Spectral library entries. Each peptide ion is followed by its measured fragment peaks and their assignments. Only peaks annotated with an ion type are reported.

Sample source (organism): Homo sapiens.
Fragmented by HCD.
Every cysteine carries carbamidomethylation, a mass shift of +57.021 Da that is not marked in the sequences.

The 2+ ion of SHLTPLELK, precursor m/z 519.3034
Mz: 110.071, intensity: 0.046, ion: imm H
Mz: 129.102, intensity: 0.113, ion: y1-H2O+
Mz: 130.086, intensity: 0.083, ion: y1-NH3+
Mz: 147.113, intensity: 0.143, ion: y1+
Mz: 183.149, intensity: 0.024, ion: internal PL-CO
Mz: 197.103, intensity: 0.148, ion: a2+
Mz: 207.088, intensity: 0.046, ion: b2-H2O+
Mz: 211.144, intensity: 0.045, ion: internal PL
Mz: 215.139, intensity: 0.019, ion: internal LT
Mz: 223.155, intensity: 0.025, ion: internal HL-CO
Mz: 225.098, intensity: 1.000, ion: b2+
Mz: 242.186, intensity: 0.029, ion: y2-H2O+
Mz: 251.150, intensity: 0.039, ion: internal HL
Mz: 260.197, intensity: 0.258, ion: y2+
Mz: 294.181, intensity: 0.020, ion: internal LTP-H2O
Mz: 312.192, intensity: 0.022, ion: internal LTP
Mz: 320.171, intensity: 0.050, ion: b3-H2O+
Mz: 338.182, intensity: 0.306, ion: b3+
Mz: 340.186, intensity: 0.144, ion: internal PLE
Mz: 371.229, intensity: 0.056, ion: y3-H2O+
Mz: 389.239, intensity: 0.057, ion: y3+
Mz: 421.217, intensity: 0.051, ion: b4-H2O+
Mz: 425.276, intensity: 0.023, ion: internal LTPL
Mz: 439.230, intensity: 0.181, ion: b4+
Mz: 441.234, intensity: 0.075, ion: internal TPLE
Mz: 453.271, intensity: 0.054, ion: internal PLEL
Mz: 466.783, intensity: 0.028, ion: y8-H2O++
Mz: 475.787, intensity: 0.167, ion: y8++
Mz: 510.298, intensity: 0.059, ion: prec-H2O++
Mz: 599.376, intensity: 0.309, ion: y5+
Mz: 631.353, intensity: 0.015, ion: b6-H2O+
Mz: 649.372, intensity: 0.063, ion: b6+
Mz: 682.412, intensity: 0.026, ion: y6-H2O+
Mz: 700.424, intensity: 0.320, ion: y6+
Mz: 760.401, intensity: 0.041, ion: b7-H2O+
Mz: 778.407, intensity: 0.134, ion: b7+
Mz: 795.499, intensity: 0.065, ion: y7-H2O+
Mz: 813.507, intensity: 0.492, ion: y7+
Mz: 873.482, intensity: 0.017, ion: b8-H2O+
Mz: 891.494, intensity: 0.032, ion: b8+
Confidence: very high

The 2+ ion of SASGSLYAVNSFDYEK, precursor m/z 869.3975
Mz: 129.102, intensity: 0.053, ion: y1-H2O+
Mz: 131.081, intensity: 0.213, ion: a2+
Mz: 136.075, intensity: 0.145, ion: imm Y
Mz: 145.060, intensity: 0.073, ion: internal SG
Mz: 147.112, intensity: 0.110, ion: y1+
Mz: 159.076, intensity: 0.283, ion: b2+
Mz: 214.082, intensity: 0.147, ion: internal SGS-H2O
Mz: 228.097, intensity: 0.083, ion: b3-H2O+
Mz: 232.092, intensity: 0.181, ion: internal SGS
Mz: 235.107, intensity: 0.066, ion: internal YA
Mz: 246.108, intensity: 0.088, ion: b3+
Mz: 258.144, intensity: 0.127, ion: y2-H2O+
Mz: 276.155, intensity: 0.100, ion: y2+
Mz: 277.154, intensity: 0.054, ion: internal LY
Mz: 285.119, intensity: 0.189, ion: b4-H2O+
Mz: 303.129, intensity: 0.076, ion: b4+
Mz: 345.175, intensity: 0.073, ion: internal SGSL
Mz: 350.133, intensity: 0.068, ion: internal SFD
Mz: 372.150, intensity: 0.322, ion: b5-H2O+
Mz: 390.161, intensity: 0.135, ion: b5+
Mz: 439.219, intensity: 0.343, ion: y3+
Mz: 464.176, intensity: 0.104, ion: internal NSFD
Mz: 475.249, intensity: 0.105, ion: a6+
Mz: 485.235, intensity: 0.292, ion: b6-H2O+
Mz: 503.244, intensity: 0.095, ion: b6+
Mz: 554.244, intensity: 0.297, ion: y4+
Mz: 648.296, intensity: 0.149, ion: b7-H2O+
Mz: 666.305, intensity: 0.072, ion: b7+
Mz: 701.314, intensity: 0.236, ion: y5+
Mz: 719.335, intensity: 0.098, ion: b8-H2O+
Mz: 788.343, intensity: 0.332, ion: y6+
Mz: 885.362, intensity: 0.112, ion: y7-NH3+
Mz: 902.386, intensity: 0.742, ion: y7+
Mz: 984.435, intensity: 0.049, ion: y8-NH3+
Mz: 1001.455, intensity: 0.673, ion: y8+
Mz: 1055.470, intensity: 0.059, ion: y9-NH3+
Mz: 1072.492, intensity: 1.000, ion: y9+
Mz: 1218.537, intensity: 0.068, ion: y10-NH3+
Mz: 1235.556, intensity: 0.960, ion: y10+
Mz: 1348.640, intensity: 0.210, ion: y11+
Mz: 1435.669, intensity: 0.086, ion: y12+
Mz: 1492.691, intensity: 0.059, ion: y13+
Mz: 1493.688, intensity: 0.082, ion: y13+ M+1
Confidence: very high

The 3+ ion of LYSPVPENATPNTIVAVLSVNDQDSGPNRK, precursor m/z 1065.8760
Mz: 136.075, intensity: 0.078, ion: imm Y
Mz: 169.133, intensity: 0.188, ion: internal PV-CO
Mz: 185.091, intensity: 0.114, ion: internal SP
Mz: 197.128, intensity: 0.090, ion: internal PV
Mz: 199.107, intensity: 0.051, ion: internal TP
Mz: 227.102, intensity: 0.096, ion: internal PE
Mz: 249.160, intensity: 0.097, ion: a2+
Mz: 266.149, intensity: 0.060, ion: internal SPV-H2O
Mz: 277.154, intensity: 0.161, ion: b2+
Mz: 284.160, intensity: 0.217, ion: internal SPV
Mz: 313.150, intensity: 0.050, ion: internal TPN
Mz: 341.144, intensity: 0.093, ion: internal PEN
Mz: 364.185, intensity: 0.129, ion: b3+
Mz: 412.182, intensity: 0.067, ion: internal PENA
Mz: 451.227, intensity: 0.044, ion: y8++
Mz: 461.238, intensity: 0.057, ion: b4+
Mz: 513.231, intensity: 0.146, ion: internal PENAT
Mz: 514.304, intensity: 0.062, ion: y4+
Mz: 532.311, intensity: 0.071, ion: a5+
Mz: 542.298, intensity: 0.051, ion: b5-H2O+
Mz: 560.307, intensity: 0.187, ion: b5+
Mz: 658.362, intensity: 0.190, ion: y6+
Mz: 901.451, intensity: 0.100, ion: y8+
Mz: 944.821, intensity: 0.070, ion: y27+++
Mz: 973.832, intensity: 0.063, ion: y28+++
Mz: 974.163, intensity: 0.147, ion: y28+++ M+1
Mz: 1054.035, intensity: 0.052, ion: y20-NH3++
Mz: 1060.207, intensity: 0.042, ion: prec-NH3+++
Mz: 1062.554, intensity: 0.506, ion: y20++
Mz: 1113.083, intensity: 0.205, ion: y21++
Mz: 1130.523, intensity: 0.097, ion: y10+
Mz: 1148.601, intensity: 0.067, ion: y22++
Mz: 1205.628, intensity: 0.165, ion: y23++
Mz: 1270.133, intensity: 0.051, ion: y24++
Mz: 1309.671, intensity: 0.039, ion: y25-H2O++
Mz: 1310.156, intensity: 0.162, ion: y25-NH3++
Mz: 1316.611, intensity: 0.144, ion: y12+
Mz: 1318.672, intensity: 1.000, ion: y25++
Mz: 1416.734, intensity: 0.065, ion: y27++
Mz: 1429.697, intensity: 0.111, ion: y13+
Mz: 1528.777, intensity: 0.053, ion: y14+
Mz: 1599.778, intensity: 0.078, ion: y15+
Mz: 1698.893, intensity: 0.043, ion: y16+
Mz: 1699.895, intensity: 0.059, ion: y16+ M+1
Mz: 2124.142, intensity: 0.041, ion: y20+
Confidence: very high